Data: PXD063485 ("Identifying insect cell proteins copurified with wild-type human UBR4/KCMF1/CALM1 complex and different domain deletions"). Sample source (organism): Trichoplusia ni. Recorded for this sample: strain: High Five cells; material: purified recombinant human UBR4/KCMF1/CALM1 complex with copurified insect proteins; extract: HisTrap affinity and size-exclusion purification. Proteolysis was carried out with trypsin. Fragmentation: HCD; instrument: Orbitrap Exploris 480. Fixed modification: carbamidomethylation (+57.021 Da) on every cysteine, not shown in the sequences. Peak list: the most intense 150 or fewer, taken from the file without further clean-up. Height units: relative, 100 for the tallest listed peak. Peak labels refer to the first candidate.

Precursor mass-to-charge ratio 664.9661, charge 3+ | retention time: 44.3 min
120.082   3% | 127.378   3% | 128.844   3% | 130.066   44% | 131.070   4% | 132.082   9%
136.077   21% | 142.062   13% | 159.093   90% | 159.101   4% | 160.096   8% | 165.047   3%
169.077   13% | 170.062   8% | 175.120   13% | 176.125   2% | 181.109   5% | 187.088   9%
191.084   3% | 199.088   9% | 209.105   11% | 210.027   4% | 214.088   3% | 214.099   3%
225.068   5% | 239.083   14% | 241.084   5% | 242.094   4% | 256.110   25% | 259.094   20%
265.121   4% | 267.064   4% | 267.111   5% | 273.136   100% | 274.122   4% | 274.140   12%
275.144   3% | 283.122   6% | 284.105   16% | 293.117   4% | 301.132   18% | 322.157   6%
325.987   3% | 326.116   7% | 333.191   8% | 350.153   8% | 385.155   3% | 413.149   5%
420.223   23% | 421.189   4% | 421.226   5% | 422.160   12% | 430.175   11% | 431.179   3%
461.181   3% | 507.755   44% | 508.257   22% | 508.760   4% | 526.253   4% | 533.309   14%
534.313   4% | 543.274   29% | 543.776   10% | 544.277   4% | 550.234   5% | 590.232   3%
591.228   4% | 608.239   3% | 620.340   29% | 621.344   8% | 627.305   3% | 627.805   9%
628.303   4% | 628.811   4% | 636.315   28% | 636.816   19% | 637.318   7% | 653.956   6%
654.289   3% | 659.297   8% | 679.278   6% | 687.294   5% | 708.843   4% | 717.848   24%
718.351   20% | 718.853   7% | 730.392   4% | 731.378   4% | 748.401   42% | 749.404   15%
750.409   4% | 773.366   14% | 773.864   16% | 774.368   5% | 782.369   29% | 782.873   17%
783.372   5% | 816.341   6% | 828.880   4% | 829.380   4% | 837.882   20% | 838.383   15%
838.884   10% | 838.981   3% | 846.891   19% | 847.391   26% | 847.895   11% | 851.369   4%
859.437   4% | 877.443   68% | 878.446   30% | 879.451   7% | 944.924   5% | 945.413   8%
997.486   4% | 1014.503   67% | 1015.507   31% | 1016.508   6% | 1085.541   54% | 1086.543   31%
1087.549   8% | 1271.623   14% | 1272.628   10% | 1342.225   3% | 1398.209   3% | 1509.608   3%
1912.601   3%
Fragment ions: a2 (273.136), Imm-W (159.093), y8 (877.443), y9 (1014.503), y10 (1085.541), y9 2+ (507.755), y7 (748.401), y10 isotope (1086.543), y9 isotope (1015.507), y8 isotope (878.446), y13 2+ (782.369), y6 (620.340), y10 2+ (543.274), y11 2+ (636.315), y14 2+ isotope (847.391), y12 2+ (717.848), y4 (420.223), y9 2+ isotope (508.257), Imm-Y (136.077), y12 2+ isotope (718.351), EE internal (259.094), y14-H2O 2+ (837.882), y14 2+ (846.891), y11 2+ isotope (636.816), b2 (301.132), y13 2+ isotope (782.873), b2-NH3 (284.105), y13-H2O 2+ isotope (773.864), y14-H2O 2+ isotope (838.383), y7 isotope (749.404), y5 (533.309), y13-H2O 2+ (773.366), y11 (1271.623), y1 (175.120), a2 isotope (274.140), EEY internal (422.160), y14 2+ 2nd isotope (847.895), AH internal (209.105), b3 (430.175), y11 isotope (1272.628), y14-H2O 2+ 2nd isotope (838.884), y10 2+ isotope (543.776), y11-NH3 2+ (627.805), y6 isotope (621.344), YW internal (350.153), y3 (333.191), y10 2nd isotope (1087.549), Imm-W isotope (160.096), precursor-NH3 3+ (659.297), y8 2nd isotope (879.451), y12 2+ 2nd isotope (718.853), y11 2+ 2nd isotope (637.318), YW-CO internal (322.157), y9 2nd isotope (1016.508), b2-H2O (283.122), y13 2+ 2nd isotope (783.372), HE internal (267.111), EYWA internal (550.234), b3-NH3 (413.149), AH-CO internal (181.109), EE-H2O internal (241.084), y13-H2O 2+ 2nd isotope (774.368), y4 isotope (421.226), y7-NH3 (731.378), y9 2+ 2nd isotope (508.760), y5 isotope (534.313), y7-H2O (730.392), y7 2nd isotope (750.409), y12-H2O 2+ (708.843), y10 2+ 2nd isotope (544.277), y8-H2O (859.437), EY-CO internal (265.121), y11-NH3 2+ isotope (628.303), YWA internal (421.189), EY internal (293.117), y9-NH3 (997.486), b3 isotope (431.179), WEEY internal (608.239), y11-H2O 2+ (627.305), a2 2nd isotope (275.144), y1 isotope (176.125)
Sequences that fit:
1. NWEEYWAHEQSISSAR	95%
PTMs: none
Calculated mass: 1991.8762 Da
Backbone bonds with an ion: 13 of 15
Species: Trichoplusia ni
Measured neutral mass: 1991.876 Da
Residues the ladder does not order: N1-W2, S14-A15